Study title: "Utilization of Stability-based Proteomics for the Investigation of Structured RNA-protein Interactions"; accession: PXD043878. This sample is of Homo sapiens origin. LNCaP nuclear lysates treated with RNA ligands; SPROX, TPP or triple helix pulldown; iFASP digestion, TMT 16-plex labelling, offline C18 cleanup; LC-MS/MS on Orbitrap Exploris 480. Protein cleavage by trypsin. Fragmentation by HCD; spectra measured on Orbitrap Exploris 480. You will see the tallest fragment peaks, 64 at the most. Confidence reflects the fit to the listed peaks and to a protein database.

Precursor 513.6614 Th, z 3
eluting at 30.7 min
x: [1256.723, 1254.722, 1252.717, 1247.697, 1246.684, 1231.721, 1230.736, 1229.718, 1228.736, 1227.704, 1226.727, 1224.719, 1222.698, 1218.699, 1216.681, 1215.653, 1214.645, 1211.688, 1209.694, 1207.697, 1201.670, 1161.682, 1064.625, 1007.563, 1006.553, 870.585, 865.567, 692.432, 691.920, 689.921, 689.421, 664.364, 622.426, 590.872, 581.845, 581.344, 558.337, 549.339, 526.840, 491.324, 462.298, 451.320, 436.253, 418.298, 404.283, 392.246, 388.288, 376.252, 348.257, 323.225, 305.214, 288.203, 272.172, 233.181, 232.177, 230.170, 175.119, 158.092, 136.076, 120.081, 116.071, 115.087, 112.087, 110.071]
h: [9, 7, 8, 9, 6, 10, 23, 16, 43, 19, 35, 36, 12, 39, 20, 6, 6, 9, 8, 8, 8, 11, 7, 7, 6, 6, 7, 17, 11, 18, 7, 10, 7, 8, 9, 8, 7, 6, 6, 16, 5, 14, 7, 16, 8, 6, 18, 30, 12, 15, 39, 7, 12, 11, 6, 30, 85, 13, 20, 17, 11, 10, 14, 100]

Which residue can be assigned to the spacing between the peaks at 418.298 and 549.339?
A difference of 131.041 is observed; it matches methionine (M), residue mass 131.040.

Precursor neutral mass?
Subtract 1.00728 from the m/z and multiply the result by 3: 1537.962 Da.

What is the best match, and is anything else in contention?
[+304.2071]-IMK[+304.2071]AQALR
Assignment confidence: firm, 99%

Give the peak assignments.
175.119 [y1], 288.203 [y2], 558.337 [y5], 418.298 [b1], 549.339 [b2], 491.324 [b3^2+], 526.840 [b4^2+], 590.872 [b5^2+], 158.092 [y1-NH3], 112.087 [imm(R-NH3)], 305.214 [whole tag]

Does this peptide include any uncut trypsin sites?
n = 1; after K3.

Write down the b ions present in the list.
b1, b2, b3, b4 and b5.

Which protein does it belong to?
Putative heat shock protein HSP 90-alpha A4 (HSP90AA4P, Q58FG1), residues 301 to 308; number of other genes with the same peptide: 3.

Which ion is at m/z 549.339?
m/z 549.339 is labelled b2, which refers to the first 2 residues (IM), charge 1+.